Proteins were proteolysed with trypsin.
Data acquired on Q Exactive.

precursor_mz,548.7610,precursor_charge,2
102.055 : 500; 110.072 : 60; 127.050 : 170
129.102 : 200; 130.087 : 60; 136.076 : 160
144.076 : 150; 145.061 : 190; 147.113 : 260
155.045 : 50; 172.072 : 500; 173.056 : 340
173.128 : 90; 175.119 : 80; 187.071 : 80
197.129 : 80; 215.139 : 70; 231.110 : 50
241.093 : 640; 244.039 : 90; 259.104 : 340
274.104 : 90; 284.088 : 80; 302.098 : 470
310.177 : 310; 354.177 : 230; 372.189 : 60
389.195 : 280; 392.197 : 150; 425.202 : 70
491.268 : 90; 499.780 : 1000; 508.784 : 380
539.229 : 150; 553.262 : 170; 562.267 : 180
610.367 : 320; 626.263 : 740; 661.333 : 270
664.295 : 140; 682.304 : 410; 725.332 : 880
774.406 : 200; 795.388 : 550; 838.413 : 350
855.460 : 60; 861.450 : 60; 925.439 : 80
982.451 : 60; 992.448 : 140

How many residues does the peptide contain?
10 residues in total.

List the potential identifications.
NGSIVSM[Oxidation]NMK
Est. probability: 90%
Runners-up: NGSIVSMNM[Oxidation]K (prob. 5%)
Too few site-determining ions to place the modification firmly.

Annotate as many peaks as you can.
147.113	y1
392.197	y3
539.229	y4
626.263	y5
725.332	y6
838.413	y7
925.439	y8
172.072	b2
259.104	b3
372.189	b4
129.102	y1-18
130.087	y1-17
562.267	y5-64
661.333	y6-64
861.450	y8-64
155.045	b2-17
241.093	b3-18
354.177	b4-18
144.076	a2
231.110	a3

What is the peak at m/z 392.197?
The peak at m/z 392.197 comes from y3, that is, the last 3 residues (NMK), charge 1+.